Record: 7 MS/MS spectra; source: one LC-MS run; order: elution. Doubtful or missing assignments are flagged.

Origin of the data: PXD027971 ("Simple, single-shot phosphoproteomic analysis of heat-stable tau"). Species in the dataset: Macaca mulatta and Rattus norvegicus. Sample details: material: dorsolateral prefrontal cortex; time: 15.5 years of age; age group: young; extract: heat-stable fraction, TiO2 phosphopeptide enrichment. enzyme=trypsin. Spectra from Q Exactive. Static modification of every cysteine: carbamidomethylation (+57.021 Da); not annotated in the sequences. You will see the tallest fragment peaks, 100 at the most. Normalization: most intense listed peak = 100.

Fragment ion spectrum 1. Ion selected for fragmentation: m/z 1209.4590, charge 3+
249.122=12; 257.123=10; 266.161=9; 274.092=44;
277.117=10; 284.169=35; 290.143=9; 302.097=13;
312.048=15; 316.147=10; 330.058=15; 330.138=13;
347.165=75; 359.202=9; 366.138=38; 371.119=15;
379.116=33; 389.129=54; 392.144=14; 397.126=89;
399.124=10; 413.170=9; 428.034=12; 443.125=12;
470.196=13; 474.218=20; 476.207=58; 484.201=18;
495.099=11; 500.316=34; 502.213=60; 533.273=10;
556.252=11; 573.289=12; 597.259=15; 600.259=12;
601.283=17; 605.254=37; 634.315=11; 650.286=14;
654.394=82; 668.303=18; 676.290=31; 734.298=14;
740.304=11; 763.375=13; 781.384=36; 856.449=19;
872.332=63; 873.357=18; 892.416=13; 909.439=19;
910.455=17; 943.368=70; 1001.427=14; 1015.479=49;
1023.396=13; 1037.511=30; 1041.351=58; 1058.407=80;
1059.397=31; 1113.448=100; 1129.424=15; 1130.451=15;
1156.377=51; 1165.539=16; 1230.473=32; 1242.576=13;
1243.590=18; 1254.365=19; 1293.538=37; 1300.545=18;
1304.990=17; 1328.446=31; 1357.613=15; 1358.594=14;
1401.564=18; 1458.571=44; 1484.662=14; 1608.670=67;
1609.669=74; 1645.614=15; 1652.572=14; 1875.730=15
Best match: FTGYQAIQQQSSSETEGEGGNTADAS[+79.9663]S[+79.9663]EEEGDR via the M+1 peak
Certainty: 50%
Alternative assignments: FTGYQAIQQQSSSETEGEGGN[+0.9840]TADAS[+79.9663]S[+79.9663]EEEGDR 35%
The extra dalton could be deamidation or an isotope peak.
Peaks accounted for, assuming the first:
290.143: y2
347.165: y3
476.207: y4
605.254: y5
734.298: y6
1254.365: y10
249.122: b2
597.259: b5
668.303: b6
781.384: b7
909.439: b8
1037.511: b9
1165.539: b10
330.138: y3-17
1041.351: y9-98
1156.377: y10-98
1328.446: y12-98
650.286: b6-18
763.375: b7-18
892.416: b8-17
302.097: int(EGD)

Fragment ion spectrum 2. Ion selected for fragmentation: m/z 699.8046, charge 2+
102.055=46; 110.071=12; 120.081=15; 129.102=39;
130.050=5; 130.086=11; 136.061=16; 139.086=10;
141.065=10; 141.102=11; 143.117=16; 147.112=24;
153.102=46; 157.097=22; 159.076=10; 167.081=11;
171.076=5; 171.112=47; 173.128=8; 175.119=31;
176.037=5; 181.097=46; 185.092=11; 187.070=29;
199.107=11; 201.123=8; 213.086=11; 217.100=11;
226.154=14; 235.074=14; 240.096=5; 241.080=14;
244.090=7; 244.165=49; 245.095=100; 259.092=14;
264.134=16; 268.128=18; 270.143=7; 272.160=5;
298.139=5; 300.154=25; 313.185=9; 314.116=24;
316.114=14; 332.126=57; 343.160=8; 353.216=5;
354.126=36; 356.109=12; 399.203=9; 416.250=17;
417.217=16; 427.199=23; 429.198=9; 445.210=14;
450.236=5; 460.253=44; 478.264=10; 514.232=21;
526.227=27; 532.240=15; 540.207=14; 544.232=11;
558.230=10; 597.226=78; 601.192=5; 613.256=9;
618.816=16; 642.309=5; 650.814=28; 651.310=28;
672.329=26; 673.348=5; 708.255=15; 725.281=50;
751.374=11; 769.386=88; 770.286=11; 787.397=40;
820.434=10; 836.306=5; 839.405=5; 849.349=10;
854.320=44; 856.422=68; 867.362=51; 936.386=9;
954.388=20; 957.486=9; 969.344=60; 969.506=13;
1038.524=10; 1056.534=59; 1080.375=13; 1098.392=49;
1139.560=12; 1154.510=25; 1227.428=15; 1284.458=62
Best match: PM[+15.9949]SISPPDFS[+79.9663]PK
Certainty: 99%
Modified residues: oxidation on M2 and phosphorylation on S10 | Order not fixed by the main ion series: P1-M2, P6-D8, F9-S10
Peaks accounted for:
147.112: y1
244.165: y2
558.230: y4
867.362: y7
954.388: y8
1154.510: y10
245.095: b2
332.126: b3
445.210: b4
532.240: b5
129.102: y1-18
130.086: y1-17
226.154: y2-18
313.185: y3-98
460.253: y4-98
672.329: y6-98
769.386: y7-98
849.349: y7-18
856.422: y8-98
936.386: y8-18
969.506: y9-98
1056.534: y10-98
181.097: b2-64
268.128: b3-64
314.116: b3-18
427.199: b4-18
514.232: b5-18
217.100: a2
417.217: a4
650.814: precursor-98^2+
120.081: F immonium
651.310: precursor-98^2+ iso1

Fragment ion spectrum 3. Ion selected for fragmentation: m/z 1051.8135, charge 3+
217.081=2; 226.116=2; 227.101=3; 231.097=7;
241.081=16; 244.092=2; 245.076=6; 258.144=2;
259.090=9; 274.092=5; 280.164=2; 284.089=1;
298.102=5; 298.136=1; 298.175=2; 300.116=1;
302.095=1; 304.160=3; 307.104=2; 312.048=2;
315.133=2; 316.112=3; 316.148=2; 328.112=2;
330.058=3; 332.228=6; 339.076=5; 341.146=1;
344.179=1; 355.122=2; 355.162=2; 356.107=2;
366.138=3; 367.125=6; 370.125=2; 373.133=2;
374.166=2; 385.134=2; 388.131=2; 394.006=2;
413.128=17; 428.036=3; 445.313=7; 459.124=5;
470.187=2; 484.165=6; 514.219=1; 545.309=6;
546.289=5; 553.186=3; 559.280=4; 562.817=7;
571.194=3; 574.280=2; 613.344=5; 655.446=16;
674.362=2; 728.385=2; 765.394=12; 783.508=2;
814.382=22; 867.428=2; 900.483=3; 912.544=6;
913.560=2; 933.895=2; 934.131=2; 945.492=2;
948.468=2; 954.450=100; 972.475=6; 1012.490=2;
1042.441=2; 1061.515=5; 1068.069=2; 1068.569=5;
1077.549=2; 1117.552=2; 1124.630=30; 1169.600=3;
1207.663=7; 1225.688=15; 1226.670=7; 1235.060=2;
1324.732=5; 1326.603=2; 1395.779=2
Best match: EEGDASEDSPLSSAS[+79.9663]SQAVTPDEQPILGKK via the M+1 peak
Certainty: 20%
Alternative assignments: EEGDASEDSPLSSASS[+79.9663]QAVTPDEQPILGKK via the M+1 peak 20%; EEGDASEDSPLSS[+79.9663]ASSQAVTPDEQPILGKK via the M+1 peak 20%; EEGDASEDSPLS[+79.9663]SASSQAVTPDEQPILGKK via the M+1 peak 20%
The doubt is over which residue is modified.
Peaks accounted for, assuming the first:
332.228: y3
445.313: y4
655.446: y6
783.508: y7
912.544: y8
1124.630: y10
562.817: y10^2+
1225.688: y11
613.344: y11^2+
1324.732: y12
1395.779: y13
259.090: b2
316.112: b3
1207.663: y11-18
1068.069: y21-98^2+
241.081: b2-18
298.102: b3-18
413.128: b4-18
484.165: b5-18
571.194: b6-18
231.097: a2
244.092: int(GDA)
280.164: int(SPL-18)
284.089: int(EGD-18)
298.175: int(SPL)
300.116: int(DSP)
302.095: int(EGD)
355.122: int(DEQ-18)
355.162: int(EQP)
373.133: int(DEQ)
470.187: int(PDEQ)
1068.569: y21-98^2+ iso1

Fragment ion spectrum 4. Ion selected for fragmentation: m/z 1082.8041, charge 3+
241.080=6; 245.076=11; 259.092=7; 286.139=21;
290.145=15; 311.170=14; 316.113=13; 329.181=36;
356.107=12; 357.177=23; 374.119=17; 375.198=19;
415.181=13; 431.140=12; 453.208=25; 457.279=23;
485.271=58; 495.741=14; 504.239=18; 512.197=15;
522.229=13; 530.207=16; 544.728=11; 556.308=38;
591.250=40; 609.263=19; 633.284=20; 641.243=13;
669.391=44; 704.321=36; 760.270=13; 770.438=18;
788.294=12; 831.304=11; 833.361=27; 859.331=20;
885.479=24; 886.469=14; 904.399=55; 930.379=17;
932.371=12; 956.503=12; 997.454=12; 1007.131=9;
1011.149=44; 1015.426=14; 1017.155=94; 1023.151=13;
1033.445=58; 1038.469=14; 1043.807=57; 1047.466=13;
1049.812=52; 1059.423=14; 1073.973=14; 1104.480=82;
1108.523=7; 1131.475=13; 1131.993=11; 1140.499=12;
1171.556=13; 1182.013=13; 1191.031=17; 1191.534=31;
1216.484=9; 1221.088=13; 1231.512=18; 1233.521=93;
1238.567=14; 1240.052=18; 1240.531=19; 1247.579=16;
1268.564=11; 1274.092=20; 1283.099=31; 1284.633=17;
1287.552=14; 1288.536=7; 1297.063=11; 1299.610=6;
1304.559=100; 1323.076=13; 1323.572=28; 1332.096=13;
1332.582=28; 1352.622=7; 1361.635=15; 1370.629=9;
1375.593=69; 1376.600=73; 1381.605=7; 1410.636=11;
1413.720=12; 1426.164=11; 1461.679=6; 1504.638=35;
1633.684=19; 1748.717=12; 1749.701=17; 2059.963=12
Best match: KAEGVALTNATGAVESTSQAGDRGS[+79.9663]VSS[+79.9663]YDR via the M+2 peak
Certainty: 35%
Alternative assignments: KAEGVALTNATGAVESTSQAGDRGSVS[+79.9663]S[+79.9663]YDR via the M+2 peak 30%; KAEGVALTN[+0.9840]AT[+79.9663]GAVESTSQAGDRGSVS[+79.9663]SYDR via the M+1 peak 10%
Peaks accounted for, assuming the first:
290.145: y2
453.208: y3
329.181: b3
485.271: b5
556.308: b6
669.391: b7
770.438: b8
522.229: y4-98
609.263: y5-98
788.294: y6-18
544.728: y9-98^2+
932.371: y17-98^2+
311.170: b3-18
457.279: a5

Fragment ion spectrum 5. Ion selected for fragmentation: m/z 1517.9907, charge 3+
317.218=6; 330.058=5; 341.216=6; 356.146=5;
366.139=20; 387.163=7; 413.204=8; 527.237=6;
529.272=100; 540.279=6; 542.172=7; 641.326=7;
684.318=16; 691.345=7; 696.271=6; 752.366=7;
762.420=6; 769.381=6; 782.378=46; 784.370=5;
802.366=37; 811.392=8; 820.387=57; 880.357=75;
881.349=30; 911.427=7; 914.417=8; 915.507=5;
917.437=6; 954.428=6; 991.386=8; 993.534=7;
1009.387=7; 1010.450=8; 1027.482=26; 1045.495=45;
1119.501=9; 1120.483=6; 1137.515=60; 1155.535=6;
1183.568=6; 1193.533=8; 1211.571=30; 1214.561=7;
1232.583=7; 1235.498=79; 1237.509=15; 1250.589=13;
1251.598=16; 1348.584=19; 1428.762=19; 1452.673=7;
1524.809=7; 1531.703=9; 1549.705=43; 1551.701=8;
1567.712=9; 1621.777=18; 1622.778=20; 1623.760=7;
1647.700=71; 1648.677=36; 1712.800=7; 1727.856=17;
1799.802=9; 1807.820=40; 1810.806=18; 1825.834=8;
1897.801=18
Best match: EFQTGKEPQPS[+79.9663]PPAQETGYSTLAQSYPSDLPEEPSS[+79.9663]PQER via the M+2 peak
Certainty: 25%
Alternative assignments: EFQTGKEPQPSPPAQETGYS[+79.9663]TLAQSYPSDLPEEPSS[+79.9663]PQER via the M+2 peak 20%; EFQTGKEPQPSPPAQET[+79.9663]GYSTLAQSYPSDLPEEPSS[+79.9663]PQER via the M+2 peak 15%; EFQTGKEPQPSPPAQETGY[+79.9663]STLAQSYPSDLPEEPSS[+79.9663]PQER via the M+2 peak 15%
The doubt is over which residue is modified.
Peaks accounted for, assuming the first:
529.272: y4
696.271: y5
880.357: y7
1009.387: y8
1235.498: y10
1348.584: y11
1647.700: y14
1897.801: y16
691.345: b6
820.387: b7
917.437: b8
1045.495: b9
1120.483: b20^2+
782.378: y7-98
911.427: y8-98
991.386: y8-18
1137.515: y10-98
1250.589: y11-98
1452.673: y13-98
1549.705: y14-98
1712.800: y15-98
1799.802: y16-98
387.163: b3-18
802.366: b7-18
1027.482: b9-18
1211.571: b11-98
356.146: int(PEE)
413.204: int(PSDL)
1251.598: y11-98 iso1

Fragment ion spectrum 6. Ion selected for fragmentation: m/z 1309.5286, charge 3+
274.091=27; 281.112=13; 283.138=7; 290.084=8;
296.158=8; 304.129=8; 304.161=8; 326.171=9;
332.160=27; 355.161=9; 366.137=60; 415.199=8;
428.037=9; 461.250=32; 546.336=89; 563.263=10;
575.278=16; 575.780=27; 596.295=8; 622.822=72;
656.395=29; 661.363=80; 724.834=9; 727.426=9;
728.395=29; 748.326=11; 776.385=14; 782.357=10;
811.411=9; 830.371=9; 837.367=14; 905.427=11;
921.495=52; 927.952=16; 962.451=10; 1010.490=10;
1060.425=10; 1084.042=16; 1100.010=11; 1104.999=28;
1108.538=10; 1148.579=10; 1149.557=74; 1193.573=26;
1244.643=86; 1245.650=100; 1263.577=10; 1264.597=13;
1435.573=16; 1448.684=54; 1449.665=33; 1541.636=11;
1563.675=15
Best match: GQPY[+79.9663]ATEWSDDESGNPFGGSEAN[+0.9840]GGANPFEDDSKGVR via the M+1 peak
Certainty: 85%
Modified residues: phosphorylation on Y4 and deamidation on N23 | Order not fixed by the main ion series: G1-P3, Y4-N15, P16-A22, G24-A26, P28-F29, S33-R37
Peaks accounted for:
546.336: y5
661.363: y6
776.385: y7
905.427: y8
1149.557: y10
575.278: y10^2+
1263.577: y11
1448.684: y14
724.834: y14^2+
1563.675: y15
782.357: y15^2+
1104.999: y22^2+
283.138: b3
1541.636: y30-17^2+
575.780: y10^2+ iso1

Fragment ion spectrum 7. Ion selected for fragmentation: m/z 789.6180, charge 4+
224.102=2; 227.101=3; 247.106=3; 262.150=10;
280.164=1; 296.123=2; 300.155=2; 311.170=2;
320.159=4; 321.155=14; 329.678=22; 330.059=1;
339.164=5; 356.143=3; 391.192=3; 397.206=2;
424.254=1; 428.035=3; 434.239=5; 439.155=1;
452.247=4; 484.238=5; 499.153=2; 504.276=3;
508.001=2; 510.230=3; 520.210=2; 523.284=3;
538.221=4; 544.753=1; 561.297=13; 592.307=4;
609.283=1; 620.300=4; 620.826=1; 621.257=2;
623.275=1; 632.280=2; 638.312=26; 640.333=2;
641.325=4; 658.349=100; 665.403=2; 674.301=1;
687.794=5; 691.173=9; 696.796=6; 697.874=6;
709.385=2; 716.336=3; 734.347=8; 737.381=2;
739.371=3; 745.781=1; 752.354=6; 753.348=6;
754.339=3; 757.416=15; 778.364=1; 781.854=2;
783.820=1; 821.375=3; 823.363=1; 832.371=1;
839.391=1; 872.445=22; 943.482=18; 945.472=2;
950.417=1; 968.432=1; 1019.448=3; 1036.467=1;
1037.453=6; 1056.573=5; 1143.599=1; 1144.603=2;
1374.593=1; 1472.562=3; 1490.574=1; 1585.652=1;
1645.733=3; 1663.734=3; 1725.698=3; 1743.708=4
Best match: EN[+0.9840]GHVTIS[+79.9663]ESPEELGTPGPSLADVPGLESR
Certainty: 90%
Modified residues: deamidation on N2 and phosphorylation on S8 | Order not fixed by the main ion series: E1-H4, T6-I7, S8-E13, L14-G18, S29-R30
Peaks accounted for:
262.150: y2
391.192: y3
504.276: y4
561.297: y5
658.349: y6
329.678: y6^2+
757.416: y7
872.445: y8
943.482: y9
1056.573: y10
1143.599: y11
620.826: y12^2+
439.155: b4
538.221: b5
752.354: b7
1490.574: b13
745.781: b13^2+
640.333: y6-18
641.325: y6-17
520.210: b5-18
621.257: b6-18
734.347: b7-18
821.375: b8-98
950.417: b9-98
1037.453: b10-98
632.280: b12-98^2+
1472.562: b13-18
696.796: b13-98^2+
781.854: b15-98^2+
1663.734: b16-98
1743.708: b16-18
832.371: b16-98^2+
510.230: a5
227.101: int(PE)
300.155: int(ELG)
339.164: int(PGPS)
356.143: int(PEE)
397.206: int(PGLE)
452.247: int(PGPSL)
484.238: int(PSLAD)
523.284: int(PGPSLA)